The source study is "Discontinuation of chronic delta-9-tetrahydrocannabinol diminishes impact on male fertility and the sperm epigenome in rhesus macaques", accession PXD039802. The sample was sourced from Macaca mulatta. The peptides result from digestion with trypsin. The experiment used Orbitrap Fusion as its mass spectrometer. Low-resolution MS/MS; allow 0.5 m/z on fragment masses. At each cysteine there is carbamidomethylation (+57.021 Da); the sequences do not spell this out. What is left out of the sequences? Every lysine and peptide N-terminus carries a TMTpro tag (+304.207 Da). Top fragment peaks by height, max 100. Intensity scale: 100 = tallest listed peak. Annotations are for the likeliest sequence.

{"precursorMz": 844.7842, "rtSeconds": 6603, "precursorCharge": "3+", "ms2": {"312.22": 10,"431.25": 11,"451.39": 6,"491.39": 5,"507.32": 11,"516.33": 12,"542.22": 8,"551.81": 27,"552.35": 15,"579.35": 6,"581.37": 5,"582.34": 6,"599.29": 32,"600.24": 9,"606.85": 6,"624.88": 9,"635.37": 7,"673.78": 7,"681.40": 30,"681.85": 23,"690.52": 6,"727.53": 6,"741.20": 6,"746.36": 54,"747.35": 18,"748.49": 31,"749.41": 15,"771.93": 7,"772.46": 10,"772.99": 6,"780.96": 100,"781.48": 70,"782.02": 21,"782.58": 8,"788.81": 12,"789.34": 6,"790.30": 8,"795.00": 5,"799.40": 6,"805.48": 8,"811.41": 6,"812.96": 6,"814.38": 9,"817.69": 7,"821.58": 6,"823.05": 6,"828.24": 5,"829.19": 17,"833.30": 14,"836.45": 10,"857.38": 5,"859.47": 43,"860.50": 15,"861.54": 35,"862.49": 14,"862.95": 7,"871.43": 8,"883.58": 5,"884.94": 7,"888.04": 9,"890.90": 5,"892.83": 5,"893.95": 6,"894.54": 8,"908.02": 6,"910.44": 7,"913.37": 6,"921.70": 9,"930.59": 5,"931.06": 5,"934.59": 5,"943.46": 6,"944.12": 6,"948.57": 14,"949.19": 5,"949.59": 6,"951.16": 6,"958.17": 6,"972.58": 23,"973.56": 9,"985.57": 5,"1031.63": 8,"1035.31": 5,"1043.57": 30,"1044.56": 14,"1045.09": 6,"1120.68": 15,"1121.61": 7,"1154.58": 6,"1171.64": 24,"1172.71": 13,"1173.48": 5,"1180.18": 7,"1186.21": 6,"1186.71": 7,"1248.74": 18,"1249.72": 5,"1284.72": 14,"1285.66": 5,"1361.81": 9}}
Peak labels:
312.22	y2
491.39	b2
542.22	y4
581.37	y5-H2O
599.29	y5
600.24	y5 13C
624.88	b10(2+)
635.37	b4
681.40	b11(2+)
746.36	y6
747.35	y6 13C
748.49	b5
749.41	b5 13C
780.96	b13(2+)
836.45	y15(2+)
859.47	y7
860.50	y7 13C
861.54	b6
862.49	b6 13C
930.59	b7-H2O
948.57	b7
972.58	y8
973.56	y8 13C
1031.63	b8-H2O
1043.57	y9
1044.56	y9 13C
1120.68	b9
1121.61	b9 13C
1171.64	y10
1172.71	y10 13C
1248.74	b10
1249.72	b10 13C
1284.72	y11
1285.66	y11 13C
1361.81	b11
Possible peptides:
- GEGSLLSTAQLQALLFGDDHR (prob. 99%)
Modified residues: only the fixed ones; Formula: C104[13C]7H179N29[15N]2O36; Monoisotopic mass: 2531.3305 Da; Bond coverage: 15 of 20; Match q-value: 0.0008; Protein: Muellerian-inhibiting factor (AMH, A0A5F8A0I7); Residues: 222-242; Organism: Macaca mulatta; Precursor neutral mass: 2531.331 Da; Residues the ladder does not order: G1-E2, G3-S4, T8-A9, H20-R21